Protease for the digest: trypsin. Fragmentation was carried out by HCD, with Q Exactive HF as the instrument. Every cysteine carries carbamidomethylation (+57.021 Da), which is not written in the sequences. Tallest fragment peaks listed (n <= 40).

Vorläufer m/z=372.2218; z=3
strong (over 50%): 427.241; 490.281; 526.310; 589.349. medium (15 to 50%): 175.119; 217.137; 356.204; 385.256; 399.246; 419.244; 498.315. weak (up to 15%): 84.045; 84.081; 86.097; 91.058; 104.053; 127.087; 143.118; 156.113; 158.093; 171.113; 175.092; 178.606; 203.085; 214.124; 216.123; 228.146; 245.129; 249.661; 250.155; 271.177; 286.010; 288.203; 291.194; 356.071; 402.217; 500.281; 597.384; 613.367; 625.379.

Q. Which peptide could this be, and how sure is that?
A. RAQAVVAMLR [high, 99%]

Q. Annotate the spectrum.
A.
84.05: imm Q-NH3
86.10: imm L/I
104.05: imm M
143.12: internal AV-CO
158.09: y1-NH3
171.11: internal AV
175.12: y1
178.61: b3^2+
203.09: internal AM
214.12: b4^2+
228.15: b2
271.18: y2-NH3
288.20: y2
356.20: b3
399.25: a4
402.22: y3-NH3
419.24: y3
427.24: b4
490.28: y4
498.32: a5
526.31: b5
589.35: y5
597.38: a6
625.38: b6

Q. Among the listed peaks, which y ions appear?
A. y1, y2, y3, y4 and y5.

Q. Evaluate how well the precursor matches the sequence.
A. By calculation the m/z is 372.2220, which means an error of -0.5 ppm.